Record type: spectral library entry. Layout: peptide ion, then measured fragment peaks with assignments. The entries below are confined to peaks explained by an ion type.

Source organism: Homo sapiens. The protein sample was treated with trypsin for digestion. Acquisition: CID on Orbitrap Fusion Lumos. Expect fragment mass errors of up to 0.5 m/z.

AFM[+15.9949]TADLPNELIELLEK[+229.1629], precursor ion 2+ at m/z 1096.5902
1426.87 : 100.0 [y(10)]
748.36 : 21.4 [b(7)-H2O]
1655.02 : 20.7 [y(12)]
1427.89 : 19.9 [y(10) 13C]
766.32 : 14.2 [b(7)]
618.48 : 11.8 [y(3)]
973.67 : 10.9 [y(6)]
860.54 : 10.6 [y(5)]
1539.96 : 10.4 [y(11)]
376.20 : 9.6 [y(1)]
505.23 : 9.1 [y(2)]
1655.95 : 6.5 [y(12) 13C]
1816.87 : 6.2 [b(16)]
749.42 : 5.5 [b(7)-H2O 13C]
977.38 : 5.4 [b(9)]
653.34 : 5.2 [b(6)]
731.67 : 4.4 [y(4)]
1215.73 : 4.4 [y(8)]
520.22 : 4.3 [b(5)-H2O]
1540.95 : 4.1 [y(11) 13C]
1329.89 : 4.1 [y(9)]
1687.93 : 3.9 [b(15)]
1574.84 : 3.4 [b(14)]
1726.15 : 3.0 [y(13)]
1556.78 : 3.0 [b(14)-H2O]
635.15 : 2.9 [b(6)-H2O]
1818.03 : 2.9 [b(16) 13C]
1314.62 : 2.6 [b(12)-H2O]
619.34 : 2.5 [y(3) 13C]
Conf.: 0.99

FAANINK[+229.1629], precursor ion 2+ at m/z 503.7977
490.31 : 100.0 [y(2)]
495.14 : 36.3 [prec-H2O++]
517.28 : 25.6 [b(5)]
394.77 : 25.5 [y(5)++]
603.40 : 20.4 [y(3)]
376.27 : 20.3 [y(1)]
491.32 : 14.6 [y(2) 13C]
717.42 : 13.1 [y(4)]
404.16 : 10.4 [b(4)]
489.33 : 9.3 [a(5)]
219.12 : 7.6 [b(2)]
518.14 : 5.6 [b(5) 13C]
788.43 : 5.1 [y(5)]
290.11 : 5.0 [b(3)]
387.10 : 4.3 [b(4)-NH3]
631.27 : 4.1 [b(6)]
377.34 : 4.0 [y(1) 13C]
191.10 : 3.3 [a(2)]
614.32 : 3.2 [b(6)-NH3]
604.31 : 3.1 [y(3) 13C]
386.21 : 3.1 [b(4)-H2O]
718.44 : 3.0 [y(4) 13C]
405.09 : 2.0 [b(4) 13C]
789.40 : 1.8 [y(5) 13C]
632.34 : 1.1 [b(6) 13C]
615.14 : 1.1 [b(6)-NH3 13C]
Conf.: 0.99

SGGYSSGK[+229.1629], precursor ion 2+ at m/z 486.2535
607.26 : 100.0 [y(4)]
433.26 : 97.7 [y(2)]
477.30 : 79.2 [prec-H2O++]
520.29 : 76.8 [y(3)]
365.11 : 46.4 [b(4)]
521.21 : 31.2 [y(3) 13C]
452.05 : 28.8 [b(5)]
539.16 : 23.9 [b(6)]
376.18 : 22.0 [y(1)]
608.33 : 13.4 [y(4) 13C]
385.70 : 12.0 [y(5)++]
589.27 : 9.0 [y(4)-H2O]
424.18 : 8.7 [a(5)]
366.13 : 6.6 [b(4) 13C]
453.09 : 6.5 [b(5) 13C]
377.19 : 5.0 [y(1) 13C]
596.26 : 4.8 [b(7)]
578.15 : 4.1 [b(7)-H2O]
540.06 : 3.9 [b(6) 13C]
590.08 : 3.8 [y(4)-H2O 13C]
770.41 : 3.6 [y(5)]
347.13 : 3.0 [b(4)-H2O]
202.08 : 2.1 [b(3)]
Conf.: 0.99

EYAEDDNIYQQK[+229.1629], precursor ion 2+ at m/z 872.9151
795.40 : 100.0 [y(4)]
932.32 : 48.1 [b(8)-H2O]
632.34 : 41.6 [y(3)]
504.30 : 32.7 [y(2)]
376.24 : 27.7 [y(1)]
950.34 : 19.6 [b(8)]
726.94 : 18.8 [y(10)++]
820.24 : 18.5 [b(7)-NH3]
1022.53 : 17.8 [y(6)]
796.38 : 15.1 [y(4) 13C]
1252.64 : 13.8 [y(8)]
1369.50 : 13.3 [b(11)]
908.49 : 10.7 [y(5)]
778.39 : 9.7 [y(4)-NH3]
1113.46 : 9.3 [b(9)]
1241.46 : 9.2 [b(10)]
1137.60 : 9.1 [y(7)]
1095.40 : 9.0 [b(9)-H2O]
864.00 : 8.3 [prec-H2O++]
691.39 : 7.7 [y(9)++]
1352.53 : 7.1 [b(11)-NH3]
615.28 : 6.4 [y(3)-NH3]
819.24 : 5.7 [b(7)-H2O]
705.21 : 4.7 [b(6)-H2O]
487.25 : 4.4 [y(2)-NH3]
1253.61 : 4.2 [y(8) 13C]
505.13 : 4.1 [y(2) 13C]
1351.52 : 3.9 [b(11)-H2O]
633.33 : 3.9 [y(3) 13C]
723.22 : 3.9 [b(6)]
1381.61 : 3.6 [y(9)]
1138.59 : 3.4 [y(7) 13C]
951.35 : 3.2 [b(8) 13C]
614.28 : 3.2 [y(3)-H2O]
1242.44 : 3.1 [b(10) 13C]
475.15 : 3.1 [b(4)-H2O]
1370.59 : 3.0 [b(11) 13C]
346.15 : 2.6 [b(3)-H2O]
808.45 : 2.5 [y(11)++]
608.18 : 2.5 [b(5)]
1224.39 : 2.5 [b(10)-NH3]
1023.41 : 2.3 [y(6) 13C]
486.30 : 2.3 [y(2)-H2O]
569.25 : 2.2 [y(7)++]
909.59 : 2.0 [y(5) 13C]
1114.28 : 1.2 [b(9) 13C]
706.23 : 1.2 [b(6)-H2O 13C]
377.32 : 1.1 [y(1) 13C]
Conf.: 0.99

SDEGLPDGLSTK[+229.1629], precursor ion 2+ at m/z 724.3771
946.49 : 100.0 [y(7)]
473.89 : 31.7 [y(7)++]
502.19 : 22.4 [b(5)]
947.48 : 21.1 [y(7) 13C]
564.33 : 20.3 [y(3)]
484.18 : 9.8 [b(5)-H2O]
884.41 : 8.3 [b(9)]
376.17 : 7.0 [y(1)]
734.38 : 5.9 [y(5)]
477.28 : 5.5 [y(2)]
623.23 : 4.8 [y(10)++]
715.36 : 4.7 [prec-H2O++]
565.30 : 3.6 [y(3) 13C]
866.29 : 3.4 [b(9)-H2O]
885.38 : 2.8 [b(9) 13C]
530.37 : 2.5 [y(8)++]
464.73 : 2.3 [y(7)-H2O++]
928.46 : 2.0 [y(7)-H2O]
503.13 : 1.6 [b(5) 13C]
485.17 : 1.1 [b(5)-H2O 13C]
Conf.: 0.99